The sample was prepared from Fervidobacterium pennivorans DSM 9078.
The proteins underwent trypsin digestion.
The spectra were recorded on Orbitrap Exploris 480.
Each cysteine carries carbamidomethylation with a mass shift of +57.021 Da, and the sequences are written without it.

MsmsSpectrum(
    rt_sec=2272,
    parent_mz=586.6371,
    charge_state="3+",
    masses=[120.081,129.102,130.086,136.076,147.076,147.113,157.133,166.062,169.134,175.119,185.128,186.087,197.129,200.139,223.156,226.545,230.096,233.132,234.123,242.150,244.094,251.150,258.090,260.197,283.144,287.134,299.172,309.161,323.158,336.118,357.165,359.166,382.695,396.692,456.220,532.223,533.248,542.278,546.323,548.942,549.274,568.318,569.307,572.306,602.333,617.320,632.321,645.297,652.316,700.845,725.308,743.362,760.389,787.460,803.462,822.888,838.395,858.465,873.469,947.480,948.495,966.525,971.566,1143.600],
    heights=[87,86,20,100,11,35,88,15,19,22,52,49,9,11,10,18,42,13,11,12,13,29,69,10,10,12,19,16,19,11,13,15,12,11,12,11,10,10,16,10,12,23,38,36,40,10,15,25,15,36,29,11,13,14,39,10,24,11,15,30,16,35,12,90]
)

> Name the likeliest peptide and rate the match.
#1 LHEQHFYGTVSQALK: 0.99

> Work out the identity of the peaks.
immonium F 120.081 | y1-18 129.102 | y1-17 130.086 | immonium Y 136.076 | y1 147.113 | a2 223.156 | b2 251.150 | y2 260.197 | SQA internal 287.134 | b5(2+) 323.158 | b6(2+) 396.692 | HEQH internal 532.223 | y5 546.323 | y14(3+) 548.942 | y14(3+) M+1 549.274 | y11-17(2+) 617.320 | y8 803.462 | y9 966.525